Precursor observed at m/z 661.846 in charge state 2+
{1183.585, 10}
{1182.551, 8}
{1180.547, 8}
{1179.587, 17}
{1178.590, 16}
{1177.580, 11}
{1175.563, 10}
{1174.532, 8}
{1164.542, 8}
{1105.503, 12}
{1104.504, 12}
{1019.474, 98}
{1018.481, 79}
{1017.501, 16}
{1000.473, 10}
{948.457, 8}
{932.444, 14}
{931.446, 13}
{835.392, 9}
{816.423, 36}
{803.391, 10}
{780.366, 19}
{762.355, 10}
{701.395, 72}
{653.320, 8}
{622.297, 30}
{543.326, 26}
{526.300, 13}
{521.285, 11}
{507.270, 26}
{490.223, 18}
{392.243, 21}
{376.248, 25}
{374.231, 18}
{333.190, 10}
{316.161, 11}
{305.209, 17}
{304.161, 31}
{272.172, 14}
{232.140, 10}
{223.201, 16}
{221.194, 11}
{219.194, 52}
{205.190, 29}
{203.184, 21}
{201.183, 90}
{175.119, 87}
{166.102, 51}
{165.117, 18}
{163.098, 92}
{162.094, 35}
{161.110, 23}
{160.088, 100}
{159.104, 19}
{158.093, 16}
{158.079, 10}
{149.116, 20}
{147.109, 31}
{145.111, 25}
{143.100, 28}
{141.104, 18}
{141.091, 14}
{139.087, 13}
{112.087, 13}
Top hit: [iTRAQ8plex]-SDDGTPLTGR
Estimated probability: 0.99
Close rivals: none
Modified residues: an iTRAQ 8-plex tag on the N-terminus | Theoretical neutral mass: 1321.6781 Da | Matched intensity: 26% | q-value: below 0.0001 | Stretches of unproven order: G4-T5, P6-L7
Peaks accounted for:
{1183.585, 10} [unassigned]
{1182.551, 8} [unassigned]
{1180.547, 8} [unassigned]
{1179.587, 17} [unassigned]
{1178.590, 16} [unassigned]
{1177.580, 11} [unassigned]
{1175.563, 10} [unassigned]
{1174.532, 8} [unassigned]
{1164.542, 8} [unassigned]
{1105.503, 12} [unassigned]
{1104.504, 12} [unassigned]
{1019.474, 98} [unassigned]
{1018.481, 79} [unassigned]
{1017.501, 16} [unassigned]
{1000.473, 10} [unassigned]
{948.457, 8} [unassigned]
{932.444, 14} [y9 isotope]
{931.446, 13} [y9]
{835.392, 9} [unassigned]
{816.423, 36} [y8]
{803.391, 10} [unassigned]
{780.366, 19} [b5]
{762.355, 10} [b5-H2O]
{701.395, 72} [y7]
{653.320, 8} [unassigned]
{622.297, 30} [b3]
{543.326, 26} [y5]
{526.300, 13} [y5-NH3]
{521.285, 11} [unassigned]
{507.270, 26} [b2]
{490.223, 18} [unassigned]
{392.243, 21} [b1]
{376.248, 25} [unassigned]
{374.231, 18} [unassigned]
{333.190, 10} [y3]
{316.161, 11} [y3-NH3]
{305.209, 17} [unassigned]
{304.161, 31} [unassigned]
{272.172, 14} [unassigned]
{232.140, 10} [y2]
{223.201, 16} [unassigned]
{221.194, 11} [unassigned]
{219.194, 52} [unassigned]
{205.190, 29} [unassigned]
{203.184, 21} [unassigned]
{201.183, 90} [unassigned]
{175.119, 87} [y1]
{166.102, 51} [unassigned]
{165.117, 18} [unassigned]
{163.098, 92} [unassigned]
{162.094, 35} [unassigned]
{161.110, 23} [unassigned]
{160.088, 100} [unassigned]
{159.104, 19} [unassigned]
{158.093, 16} [y1-NH3]
{158.079, 10} [unassigned]
{149.116, 20} [unassigned]
{147.109, 31} [unassigned]
{145.111, 25} [unassigned]
{143.100, 28} [unassigned]
{141.104, 18} [unassigned]
{141.091, 14} [unassigned]
{139.087, 13} [unassigned]
{112.087, 13} [imm(R-NH3)]

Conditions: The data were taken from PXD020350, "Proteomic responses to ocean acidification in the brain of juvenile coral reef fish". Source organism: Acanthochromis polyacanthus. Sample details: material: whole brain; time: juvenile, 5 weeks old; extract: protein, tryptic peptides, SCX fractionated; mixed channels: control and elevated CO2 (short-term, long-term, inter-generational) for sensitive and tolerant parental phenotypes. Proteins were subjected to digestion with trypsin. Recorded on Q Exactive HF.